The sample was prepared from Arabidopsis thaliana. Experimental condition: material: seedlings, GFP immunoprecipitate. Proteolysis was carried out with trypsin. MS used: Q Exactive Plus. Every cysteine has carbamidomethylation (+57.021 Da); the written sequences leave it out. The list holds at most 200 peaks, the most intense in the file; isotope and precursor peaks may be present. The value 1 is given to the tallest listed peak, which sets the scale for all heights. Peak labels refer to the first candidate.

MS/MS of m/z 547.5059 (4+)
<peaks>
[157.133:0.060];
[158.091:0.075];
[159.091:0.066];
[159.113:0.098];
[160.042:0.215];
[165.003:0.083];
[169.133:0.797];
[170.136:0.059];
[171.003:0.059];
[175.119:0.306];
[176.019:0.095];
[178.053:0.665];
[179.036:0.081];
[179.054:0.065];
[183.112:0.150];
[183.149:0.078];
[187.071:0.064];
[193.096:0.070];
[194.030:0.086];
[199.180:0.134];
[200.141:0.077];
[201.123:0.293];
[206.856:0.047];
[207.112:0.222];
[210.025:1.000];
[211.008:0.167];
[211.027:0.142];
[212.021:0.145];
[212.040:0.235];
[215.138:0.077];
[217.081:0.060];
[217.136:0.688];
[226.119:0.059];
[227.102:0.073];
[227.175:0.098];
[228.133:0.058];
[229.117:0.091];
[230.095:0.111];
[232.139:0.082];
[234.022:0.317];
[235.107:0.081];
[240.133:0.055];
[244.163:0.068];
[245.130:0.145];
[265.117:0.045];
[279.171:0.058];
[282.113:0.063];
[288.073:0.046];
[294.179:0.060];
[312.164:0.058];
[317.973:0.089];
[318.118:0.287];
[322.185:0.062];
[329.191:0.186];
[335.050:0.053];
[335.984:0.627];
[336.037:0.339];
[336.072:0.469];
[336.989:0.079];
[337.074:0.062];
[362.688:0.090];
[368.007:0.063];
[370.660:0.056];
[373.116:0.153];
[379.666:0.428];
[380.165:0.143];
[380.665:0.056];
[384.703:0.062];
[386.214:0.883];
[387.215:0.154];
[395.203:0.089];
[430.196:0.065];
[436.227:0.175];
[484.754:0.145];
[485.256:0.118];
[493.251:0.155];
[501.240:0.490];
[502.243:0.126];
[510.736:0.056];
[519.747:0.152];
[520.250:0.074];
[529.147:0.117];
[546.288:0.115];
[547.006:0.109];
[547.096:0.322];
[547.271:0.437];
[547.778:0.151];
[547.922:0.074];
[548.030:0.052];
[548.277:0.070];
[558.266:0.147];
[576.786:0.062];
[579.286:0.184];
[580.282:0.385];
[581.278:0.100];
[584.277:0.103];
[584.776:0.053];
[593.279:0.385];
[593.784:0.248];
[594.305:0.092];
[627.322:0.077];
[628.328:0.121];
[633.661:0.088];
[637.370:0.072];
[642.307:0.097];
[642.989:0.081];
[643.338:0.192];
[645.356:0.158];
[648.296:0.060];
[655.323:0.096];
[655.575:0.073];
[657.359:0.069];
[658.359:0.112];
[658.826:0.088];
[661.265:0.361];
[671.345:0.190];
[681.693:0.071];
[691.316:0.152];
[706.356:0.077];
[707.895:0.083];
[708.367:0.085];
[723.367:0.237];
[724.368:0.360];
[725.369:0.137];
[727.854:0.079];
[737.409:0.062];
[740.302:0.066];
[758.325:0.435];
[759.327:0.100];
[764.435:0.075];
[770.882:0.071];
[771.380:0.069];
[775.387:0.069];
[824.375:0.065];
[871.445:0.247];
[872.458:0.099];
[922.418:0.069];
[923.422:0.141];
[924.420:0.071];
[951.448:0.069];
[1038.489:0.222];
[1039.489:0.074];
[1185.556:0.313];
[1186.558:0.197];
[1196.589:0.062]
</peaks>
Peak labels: 158.091 y1-NH3; 175.119 y1; 217.136 a2; 232.139 y2; 245.130 b2; 312.164 y3-NH3; 329.191 y3; 370.660 y7-H2O++; 373.116 internal PCD; 379.666 y7++; 380.165 y7++ M+1; 380.665 y7++ M+2; 386.214 y4; 387.215 y4 M+1; 501.240 y5; 502.243 y5 M+1; 648.296 y17+++; 661.265 y6; 740.302 y7-H2O; 758.325 y7; 759.327 y7 M+1; 923.422 y16++
Candidate peptides:
* LMPDKKDFGYSFPCDGPGR - 99%
Mods: only the fixed ones | Matched intensity: 23% | Observed mass: 2185.994 Da | Order not fixed by the main ion series: L1-M2, D4-F12